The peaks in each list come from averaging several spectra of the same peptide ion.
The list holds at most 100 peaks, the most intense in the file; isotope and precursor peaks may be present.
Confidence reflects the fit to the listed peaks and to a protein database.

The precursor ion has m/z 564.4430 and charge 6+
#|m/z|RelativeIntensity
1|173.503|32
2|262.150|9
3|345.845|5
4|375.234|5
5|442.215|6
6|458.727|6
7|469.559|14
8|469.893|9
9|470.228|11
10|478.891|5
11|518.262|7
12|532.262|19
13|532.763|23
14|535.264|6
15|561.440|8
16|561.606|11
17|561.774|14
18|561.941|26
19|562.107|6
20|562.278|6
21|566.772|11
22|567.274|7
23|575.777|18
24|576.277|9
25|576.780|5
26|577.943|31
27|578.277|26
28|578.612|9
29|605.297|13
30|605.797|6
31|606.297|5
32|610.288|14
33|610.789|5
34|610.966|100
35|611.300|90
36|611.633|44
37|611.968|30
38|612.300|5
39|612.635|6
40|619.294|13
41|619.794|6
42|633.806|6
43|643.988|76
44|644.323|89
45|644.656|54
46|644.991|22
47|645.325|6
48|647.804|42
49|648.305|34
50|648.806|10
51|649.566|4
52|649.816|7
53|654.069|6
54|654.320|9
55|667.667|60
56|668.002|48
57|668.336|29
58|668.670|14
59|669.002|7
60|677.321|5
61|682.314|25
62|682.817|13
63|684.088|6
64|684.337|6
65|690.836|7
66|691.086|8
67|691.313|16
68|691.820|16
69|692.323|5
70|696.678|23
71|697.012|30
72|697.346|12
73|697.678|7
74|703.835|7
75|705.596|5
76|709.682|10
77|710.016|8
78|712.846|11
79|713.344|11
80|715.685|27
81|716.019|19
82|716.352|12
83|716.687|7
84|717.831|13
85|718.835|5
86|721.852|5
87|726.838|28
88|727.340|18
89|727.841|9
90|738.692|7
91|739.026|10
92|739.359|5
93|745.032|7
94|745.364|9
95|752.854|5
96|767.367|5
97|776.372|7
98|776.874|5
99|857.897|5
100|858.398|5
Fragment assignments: 262.150 y2 +SR; 375.234 y3 +L; 535.264 y4 +C(+57.02); 577.943 y16^3; 610.966 y17^3 +V; 643.988 y18^3 +V; 667.667 y19^3 +A; 696.678 y20^3 +S; 715.685 y21^3 +G; 442.215 b6; 458.727 b11^2; 532.262 b12^2 +F; 575.777 b13^2 +S; 619.294 b14^2 +S; 647.804 b15^2 +G; 691.313 b16^2 +S; 726.838 b17^2 +A; 776.372 b18^2 +V; 857.897 y16-17^2; 566.772 b13-18^2; 610.288 b14-18^2; 682.314 b16-18^2; 717.831 b17-18^2; 767.367 b18-18^2; 561.440 p-18^6; 561.606 p-17^6; 532.763 b12^2 iso1; 561.774 p-17^6 iso1; 561.941 p-17^6 iso2; 562.107 p-17^6 iso3; 567.274 b13-18^2 iso1; 576.277 b13^2 iso1; 576.780 b13^2 iso2; 578.277 y16^3 iso1; 578.612 y16^3 iso2; 610.789 b14-18^2 iso1; 611.300 y17^3 iso1; 611.633 y17^3 iso2; 611.968 y17^3 iso3; 619.794 b14^2 iso1; 644.323 y18^3 iso1; 644.656 y18^3 iso2; 644.991 y18^3 iso3; 648.305 b15^2 iso1; 648.806 b15^2 iso2; 668.002 y19^3 iso1; 668.336 y19^3 iso2; 668.670 y19^3 iso3; 682.817 b16-18^2 iso1; 691.820 b16^2 iso1; 692.323 b16^2 iso2; 697.012 y20^3 iso1; 697.346 y20^3 iso2; 697.678 y20^3 iso3; 716.019 y21^3 iso1; 716.352 y21^3 iso2; 716.687 y21^3 iso3; 727.340 b17^2 iso1; 727.841 b17^2 iso2; 776.874 b18^2 iso1; 858.398 y16-17^2 iso1
Best candidate: GRGGGGGGFRGFSSGSAVVSGGSRRSTSSFSC(+57.02)LSR
Match confidence: 0.99
Monoisotopic mass: 3380.6141 Da
Source protein: Keratin, type II cytoskeletal 2 epidermal (KRT2, P35908)
Protein positions: 11-45
Protein's organism: Homo sapiens
Order taken from the database: G1-G6, G7-G11, S20-S31, S34-R35

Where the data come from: Sample: Homo sapiens. Spectra were acquired by HCD fragmentation.